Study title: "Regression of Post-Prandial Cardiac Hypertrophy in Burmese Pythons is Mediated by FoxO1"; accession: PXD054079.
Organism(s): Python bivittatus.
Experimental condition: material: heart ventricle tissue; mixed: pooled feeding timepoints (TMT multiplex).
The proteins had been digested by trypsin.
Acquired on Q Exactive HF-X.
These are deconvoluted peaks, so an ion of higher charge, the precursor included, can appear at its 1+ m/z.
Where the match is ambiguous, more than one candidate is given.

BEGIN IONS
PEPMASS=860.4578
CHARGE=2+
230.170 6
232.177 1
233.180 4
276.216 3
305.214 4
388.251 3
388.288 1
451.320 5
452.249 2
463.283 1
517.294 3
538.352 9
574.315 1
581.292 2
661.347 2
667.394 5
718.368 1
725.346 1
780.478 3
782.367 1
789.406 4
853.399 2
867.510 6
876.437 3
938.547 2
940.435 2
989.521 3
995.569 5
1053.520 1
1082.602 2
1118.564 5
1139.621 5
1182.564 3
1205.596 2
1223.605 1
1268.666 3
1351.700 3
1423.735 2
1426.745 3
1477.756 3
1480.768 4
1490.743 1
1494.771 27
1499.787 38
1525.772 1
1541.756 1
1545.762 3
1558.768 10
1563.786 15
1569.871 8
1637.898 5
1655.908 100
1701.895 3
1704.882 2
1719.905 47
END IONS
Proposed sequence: [TMTpro]-M[Oxidation]EGSGASLESK[TMTpro]
P(correct): 99%
Modifications: a TMTpro tag on the N-terminus, oxidation on M1 and a TMTpro tag on K11 | Chemical formula: C59[13C]14H124N14[15N]4O26S | Explained intensity: 35% | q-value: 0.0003 | From protein: LOW QUALITY PROTEIN: neuroblast differentiation-associated protein AHNAK-like (LOC103063636, A0A9F5N5L0) | Position in protein: 4026-4036 | Organism: Python bivittatus | Residues whose order the peaks leave open: none
Fragment assignments:
1719.905 → p+
538.352 → y2+
867.510 → y5+
1118.564 → b9-CH4SO+
451.320 → y1+
1139.621 → y9+
667.394 → y3+
995.569 → y7+
305.214 → cleaved tag
789.406 → b6-CH4SO+
1268.666 → y10+
780.478 → y4+
517.294 → b2-CH4SO+
876.437 → b7-CH4SO+
1182.564 → b9+
989.521 → b8-CH4SO+
452.249 → b1+
1205.596 → b10-CH4SO+
581.292 → b2+
1082.602 → y8+
940.435 → b7+
853.399 → b6+
938.547 → y6+
661.347 → b4-CH4SO+
718.368 → b5-CH4SO+
1053.520 → b8+
574.315 → b3-CH4SO+
725.346 → b4+
782.367 → b5+